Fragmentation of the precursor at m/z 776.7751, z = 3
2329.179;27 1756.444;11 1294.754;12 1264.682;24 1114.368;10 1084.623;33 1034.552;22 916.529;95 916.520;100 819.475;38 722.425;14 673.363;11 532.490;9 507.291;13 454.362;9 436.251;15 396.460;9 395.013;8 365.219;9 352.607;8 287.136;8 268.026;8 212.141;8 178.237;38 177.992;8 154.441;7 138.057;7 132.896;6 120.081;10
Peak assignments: 722.425 is y8 | 819.475 is y9 +P | 916.529 is y10 +P | 1084.623 is y12 +PA | 1294.754 is y14 +PL | 1034.552 is b12 | 287.136 is int AASG | 365.219 is int PPVA | 507.291 is int PPVAAA
Candidate sequences: {"LAASGQPPVAAAPLPAPPPAAAPAPK": "60%", "other": "40%"}
Measured neutral mass: 2327.303 Da

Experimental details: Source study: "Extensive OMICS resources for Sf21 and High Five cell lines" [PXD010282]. Organisms in this study: Spodoptera frugiperda and Trichoplusia ni. The sample: strain: High Five; material: cells; extract: tryptic peptides, high pH reversed-phase prefractionated; method: MaxQuant Andromeda peak list, HCD FTMS. The protein sample was treated with trypsin for digestion. Fragments with a clear isotope pattern were recalculated as singly charged ions.